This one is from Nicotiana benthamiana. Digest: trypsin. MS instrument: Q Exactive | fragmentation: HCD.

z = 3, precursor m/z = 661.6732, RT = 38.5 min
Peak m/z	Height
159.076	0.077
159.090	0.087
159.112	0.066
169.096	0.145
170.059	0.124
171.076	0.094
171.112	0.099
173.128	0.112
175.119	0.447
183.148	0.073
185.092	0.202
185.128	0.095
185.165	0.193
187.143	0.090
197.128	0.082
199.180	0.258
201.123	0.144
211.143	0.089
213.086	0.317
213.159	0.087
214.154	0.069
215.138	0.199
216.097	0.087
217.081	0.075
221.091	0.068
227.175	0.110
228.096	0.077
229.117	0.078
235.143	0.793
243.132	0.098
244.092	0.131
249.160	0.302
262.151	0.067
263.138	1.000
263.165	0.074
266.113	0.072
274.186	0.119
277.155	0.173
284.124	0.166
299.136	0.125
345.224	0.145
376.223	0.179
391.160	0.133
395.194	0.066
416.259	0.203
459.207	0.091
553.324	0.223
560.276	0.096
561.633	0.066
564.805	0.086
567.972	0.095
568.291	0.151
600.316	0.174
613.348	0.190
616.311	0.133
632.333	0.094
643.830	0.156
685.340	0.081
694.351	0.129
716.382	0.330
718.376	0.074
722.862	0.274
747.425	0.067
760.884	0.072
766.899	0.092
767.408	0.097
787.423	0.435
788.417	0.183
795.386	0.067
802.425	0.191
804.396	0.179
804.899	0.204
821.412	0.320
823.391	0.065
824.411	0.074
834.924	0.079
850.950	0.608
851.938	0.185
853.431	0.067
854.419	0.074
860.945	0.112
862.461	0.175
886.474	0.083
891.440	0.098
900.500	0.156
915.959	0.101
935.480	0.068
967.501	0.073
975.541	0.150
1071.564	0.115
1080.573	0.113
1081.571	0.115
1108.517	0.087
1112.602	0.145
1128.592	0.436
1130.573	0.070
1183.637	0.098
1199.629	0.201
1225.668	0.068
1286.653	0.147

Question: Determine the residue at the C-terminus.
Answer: Residue: arginine (R).

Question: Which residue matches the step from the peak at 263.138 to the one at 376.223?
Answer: Observed difference: 113.085. Matching residue: leucine or isoleucine (L/I). Residue mass: 113.084.

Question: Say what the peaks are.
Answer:
263.138	b2
235.143	a2
175.119	y1
1128.592	y11
787.423	y7
716.382	y6
249.160	int YL-CO
722.862	y15 2+
553.324	y5
804.899	y16 2+ iso1
416.259	y4
1199.629	y12
851.938	y17-H2O 2+
804.396	y16 2+
376.223	b3
600.316	y12 2+
277.155	int YL
643.830	y13 2+
900.500	y8
1286.653	y13
345.224	y3
694.351	y14 2+
1071.564	y10
860.945	y17 2+
171.112	int GL
185.128	int LA
216.097	int SAG
564.805	y11 2+
685.340	y14-H2O 2+
159.076	int GT
221.091	int YG
795.386	y16-H2O 2+

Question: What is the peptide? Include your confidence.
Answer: VYLYGTSAGGNLAYHAGLR (prob. 99%)

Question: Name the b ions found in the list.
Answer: b2 and b3.

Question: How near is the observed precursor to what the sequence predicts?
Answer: m/z (calc) = 661.6743; error = -1.6 ppm.